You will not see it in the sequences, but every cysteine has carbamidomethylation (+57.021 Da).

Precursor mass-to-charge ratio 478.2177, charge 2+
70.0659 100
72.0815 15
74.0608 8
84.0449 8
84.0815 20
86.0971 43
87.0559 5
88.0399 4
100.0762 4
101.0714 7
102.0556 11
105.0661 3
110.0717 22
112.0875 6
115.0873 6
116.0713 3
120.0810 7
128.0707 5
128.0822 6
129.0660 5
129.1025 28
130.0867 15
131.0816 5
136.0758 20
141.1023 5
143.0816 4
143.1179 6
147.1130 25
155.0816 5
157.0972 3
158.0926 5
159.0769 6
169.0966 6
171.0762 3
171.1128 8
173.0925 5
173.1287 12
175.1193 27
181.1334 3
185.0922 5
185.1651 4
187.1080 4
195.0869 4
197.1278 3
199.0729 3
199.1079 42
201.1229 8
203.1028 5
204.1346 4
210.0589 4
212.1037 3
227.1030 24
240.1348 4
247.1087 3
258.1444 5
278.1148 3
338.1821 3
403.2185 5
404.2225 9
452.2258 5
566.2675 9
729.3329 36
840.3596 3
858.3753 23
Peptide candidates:
1. PEYNNYR	confident
Mods: none
Precursor mass error: +1.4 ppm
Explained intensity: 47%
Protein: Uncharacterized protein (CELE_ZK1058.9, C9IY21)
Species: Caenorhabditis elegans
Precursor neutral mass: 954.421 Da
Annotated peaks:
m/z 70.0659: Imm-P
m/z 199.1079: a2
m/z 729.3329: y5
m/z 175.1193: y1
m/z 227.1030: b2
m/z 858.3753: y6
m/z 136.0758: Imm-Y
m/z 102.0556: Imm-E
m/z 566.2675: y4
m/z 84.0449: Imm-E-H2O
m/z 112.0875: Imm-R-NH3
m/z 158.0926: y1-NH3
m/z 452.2258: y3
m/z 87.0559: Imm-N
m/z 338.1821: y2
m/z 278.1148: internal YN
m/z 840.3596: y6-H2O

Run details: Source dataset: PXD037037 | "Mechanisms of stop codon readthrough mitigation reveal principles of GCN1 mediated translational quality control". Species listed for the study: Caenorhabditis elegans and Homo sapiens. Protease for the digest: trypsin. Spectra were recorded on Q Exactive HF using HCD fragmentation.